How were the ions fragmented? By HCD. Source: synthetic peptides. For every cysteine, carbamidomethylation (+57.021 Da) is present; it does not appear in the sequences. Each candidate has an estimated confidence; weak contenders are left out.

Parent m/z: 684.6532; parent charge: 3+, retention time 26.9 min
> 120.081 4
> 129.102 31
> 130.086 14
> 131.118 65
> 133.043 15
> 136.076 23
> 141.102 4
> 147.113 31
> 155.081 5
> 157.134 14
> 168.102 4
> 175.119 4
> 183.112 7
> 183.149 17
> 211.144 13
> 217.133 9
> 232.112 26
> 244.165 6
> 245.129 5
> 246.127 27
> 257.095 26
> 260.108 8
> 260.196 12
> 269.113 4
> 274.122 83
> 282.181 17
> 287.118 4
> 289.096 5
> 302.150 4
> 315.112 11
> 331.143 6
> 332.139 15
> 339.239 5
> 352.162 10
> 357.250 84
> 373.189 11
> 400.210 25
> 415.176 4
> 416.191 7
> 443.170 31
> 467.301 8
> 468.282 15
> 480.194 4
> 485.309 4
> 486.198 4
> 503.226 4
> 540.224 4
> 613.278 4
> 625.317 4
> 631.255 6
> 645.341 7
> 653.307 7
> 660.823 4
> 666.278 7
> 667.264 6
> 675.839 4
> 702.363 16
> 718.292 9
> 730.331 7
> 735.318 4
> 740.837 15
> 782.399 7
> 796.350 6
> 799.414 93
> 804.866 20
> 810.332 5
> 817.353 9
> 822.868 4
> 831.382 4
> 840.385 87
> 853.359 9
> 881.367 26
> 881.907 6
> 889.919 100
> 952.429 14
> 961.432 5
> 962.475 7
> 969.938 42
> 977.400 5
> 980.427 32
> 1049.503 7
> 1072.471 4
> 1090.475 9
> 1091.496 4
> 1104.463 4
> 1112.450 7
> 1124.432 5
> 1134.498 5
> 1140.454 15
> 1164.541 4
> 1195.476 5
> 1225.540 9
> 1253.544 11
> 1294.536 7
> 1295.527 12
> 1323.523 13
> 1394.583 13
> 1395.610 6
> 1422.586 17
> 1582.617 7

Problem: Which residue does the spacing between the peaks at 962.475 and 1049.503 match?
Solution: The spacing of 87.028 matches serine (S), whose residue mass is 87.032.

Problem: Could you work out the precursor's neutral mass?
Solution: That works out to 2050.938 Da: (m/z − 1.00728) × 3.

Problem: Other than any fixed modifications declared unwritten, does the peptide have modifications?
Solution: No modification to report.

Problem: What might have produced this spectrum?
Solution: LCVAQCRDSYPGCQPLK [0.99]

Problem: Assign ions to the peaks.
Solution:
mz,ion
129.102,y_1-18
130.086,y_1-17
133.043,C(cam) immonium
136.076,Y immonium
147.113,y_1
155.081,internal PG
183.149,internal PL-28
211.144,internal PL
232.112,internal CV-28
246.127,a_2
260.108,internal CV
260.196,y_2
274.122,b_2
289.096,internal QC
315.112,internal PGC
331.143,internal CVA
339.239,y_3-18
357.250,y_3
373.189,b_3
400.210,y_7^2
443.170,internal PGCQ
467.301,y_4-18
468.282,y_4-17
485.309,y_4
540.224,internal PGCQP
645.341,y_5
653.307,internal PGCQPL
660.823,y_11^2
702.363,y_6
740.837,y_12^2
796.350,y_13-17^2
799.414,y_7
804.866,y_13^2
831.382,y_14-18^2
840.385,y_14^2
889.919,y_15^2
961.432,y_16-17^2
962.475,y_8
969.938,y_16^2
1049.503,y_9
1072.471,b_9-18
1090.475,b_9
1164.541,y_10
1225.540,a_10
1253.544,b_10

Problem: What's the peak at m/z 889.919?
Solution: At m/z 889.919 the ion is y_15^2, which denotes the last 15 residues (VAQCRDSYPGCQPLK), charge 2+.

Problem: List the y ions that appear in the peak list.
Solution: y1, y2, y3, y4, y5, y6, y7, y8, y9, y10, y11, y12, y13, y14, y15 and y16.

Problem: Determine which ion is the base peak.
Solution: m/z 889.919 is identified as y_15^2, representing the last 15 residues (VAQCRDSYPGCQPLK), charge 2+.

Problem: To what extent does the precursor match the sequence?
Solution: The m/z calculates to 684.6535, so the error is -0.4 ppm.